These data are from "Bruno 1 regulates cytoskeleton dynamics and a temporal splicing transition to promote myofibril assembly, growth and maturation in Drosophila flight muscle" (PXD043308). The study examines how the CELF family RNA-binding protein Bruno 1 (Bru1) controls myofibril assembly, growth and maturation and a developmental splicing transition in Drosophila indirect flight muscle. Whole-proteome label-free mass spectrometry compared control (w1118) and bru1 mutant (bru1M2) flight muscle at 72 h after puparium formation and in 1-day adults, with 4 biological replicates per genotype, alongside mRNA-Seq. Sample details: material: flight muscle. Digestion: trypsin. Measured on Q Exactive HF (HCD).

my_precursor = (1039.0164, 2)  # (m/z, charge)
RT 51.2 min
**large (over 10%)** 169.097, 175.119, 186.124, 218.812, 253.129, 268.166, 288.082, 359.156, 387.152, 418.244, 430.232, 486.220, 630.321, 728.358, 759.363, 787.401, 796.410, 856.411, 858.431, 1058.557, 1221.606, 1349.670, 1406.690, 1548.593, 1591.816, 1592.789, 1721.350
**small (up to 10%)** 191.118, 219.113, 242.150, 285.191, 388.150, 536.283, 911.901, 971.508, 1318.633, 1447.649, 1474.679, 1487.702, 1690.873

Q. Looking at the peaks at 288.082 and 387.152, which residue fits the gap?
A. A residue mass of 99.068, that of valine (V), matches the observed gap of 99.070.

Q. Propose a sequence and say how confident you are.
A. DGDVVK[+57.0215]GQYSLVEPDGSVR - 90%

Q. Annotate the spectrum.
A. y_1 (175.12) | VK[+57.0215] internal (285.19) | b_3 (288.08) | a_4 (359.16) | b_4 (387.15) | y_4 (418.24) | b_5 (486.22) | y_6 (630.32) | b_7 (728.36) | y_7 (759.36) | y_14-H2O++ (787.40) | y_14++ (796.41) | b_8 (856.41) | y_8 (858.43) | y_9 (971.51) | y_10 (1058.56) | y_11 (1221.61) | y_12 (1349.67) | y_13 (1406.69) | y_14 (1591.82) | y_15 (1690.87)

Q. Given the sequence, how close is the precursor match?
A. m/z (calc) = 1039.0135; error = +2.8 ppm.

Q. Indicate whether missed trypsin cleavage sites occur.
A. No, none.